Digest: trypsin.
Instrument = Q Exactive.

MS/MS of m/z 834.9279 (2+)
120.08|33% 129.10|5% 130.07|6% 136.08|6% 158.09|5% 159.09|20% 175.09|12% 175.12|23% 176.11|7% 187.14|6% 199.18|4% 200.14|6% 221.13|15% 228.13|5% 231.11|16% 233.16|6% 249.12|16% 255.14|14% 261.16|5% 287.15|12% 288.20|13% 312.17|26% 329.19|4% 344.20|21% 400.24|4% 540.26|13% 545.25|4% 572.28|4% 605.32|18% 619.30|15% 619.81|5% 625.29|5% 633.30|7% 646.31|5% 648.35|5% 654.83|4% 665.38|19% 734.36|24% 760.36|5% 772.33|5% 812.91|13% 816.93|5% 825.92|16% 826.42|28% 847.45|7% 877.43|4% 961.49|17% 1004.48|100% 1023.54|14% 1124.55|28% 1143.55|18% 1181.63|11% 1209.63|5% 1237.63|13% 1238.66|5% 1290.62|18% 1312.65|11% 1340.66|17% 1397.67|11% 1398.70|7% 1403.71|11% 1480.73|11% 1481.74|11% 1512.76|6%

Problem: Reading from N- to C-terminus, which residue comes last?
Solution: Arginine, i.e. R.

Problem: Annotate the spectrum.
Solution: 175.12 [y1]; 329.19 [y3]; 646.31 [y5]; 760.36 [y6]; 1004.48 [y8]; 249.12 [b2]; 665.38 [b5]; 1023.54 [b8]; 1209.63 [b9]; 1340.66 [b10]; 1397.67 [b11]; 158.09 [y1-17]; 255.14 [y2-17]; 312.17 [y3-17]; 1143.55 [y9-17]; 572.28 [y9-17(2+)]; 1290.62 [y10-17]; 1403.71 [y11-17]; 231.11 [b2-18]; 344.20 [b3-18]; 648.35 [b5-17]; 221.13 [a2]; 1181.63 [a9]; 825.92 [precursor-18(2+)]; 826.42 [precursor-17(2+)]; 233.16 [int(LF-28)]; 261.16 [int(LF)]; 545.25 [int(PFNW)]; 120.08 [imm. F]; 159.09 [imm. W]

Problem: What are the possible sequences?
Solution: FTLFRPFNWMGPR [0.99]

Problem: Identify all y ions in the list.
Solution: y1, y3, y5, y6 and y8.

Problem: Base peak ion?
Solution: For m/z 1004.48, the assignment is y8: the last 8 residues (PFNWMGPR), charge 1+.

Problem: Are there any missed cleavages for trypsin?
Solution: Missed cleavages: none.

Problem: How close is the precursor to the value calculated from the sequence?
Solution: Computed m/z 834.9270, giving +1.1 ppm error.